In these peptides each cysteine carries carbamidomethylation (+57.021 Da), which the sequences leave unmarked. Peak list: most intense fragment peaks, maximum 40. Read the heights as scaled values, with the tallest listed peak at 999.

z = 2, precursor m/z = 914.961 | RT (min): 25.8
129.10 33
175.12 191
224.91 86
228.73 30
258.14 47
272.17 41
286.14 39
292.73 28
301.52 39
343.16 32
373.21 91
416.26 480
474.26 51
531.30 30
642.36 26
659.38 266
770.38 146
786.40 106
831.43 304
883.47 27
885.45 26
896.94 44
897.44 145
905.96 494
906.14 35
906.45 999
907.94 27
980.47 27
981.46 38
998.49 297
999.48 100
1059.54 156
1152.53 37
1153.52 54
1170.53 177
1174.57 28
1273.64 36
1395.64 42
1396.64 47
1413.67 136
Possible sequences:
1) QEAARVDLDGDKDAVAR	99%
Formula: C74H125N25O29 | Theoretical neutral mass: 1827.9075 Da | Share of listed intensity explained: 83% | Neutral mass: 1827.907 Da
Marked peaks: 906.45 [p-NH3^2+], 905.96 [p-H2O^2+], 416.26 [y4], 831.43 [y8], 998.49 [b9], 659.38 [y6], 175.12 [y1], 1170.53 [b11], 1059.54 [y10], 770.38 [b7], 1413.67 [b13], 786.40 [y15^2+], 1153.52 [b11-NH3], 1396.64 [b13-NH3], 1395.64 [b13-H2O], 286.14 [int LDG], 981.46 [b9-NH3], 1152.53 [b11-H2O], 1273.64 [y12], 531.30 [y5], 1174.57 [y11], 883.47 [b8], 642.36 [y6-NH3]

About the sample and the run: The sample comes from Streptomyces peucetius subsp. caesius. The digest was prepared with trypsin. Spectra from Q Exactive HF, fragmentation method HCD.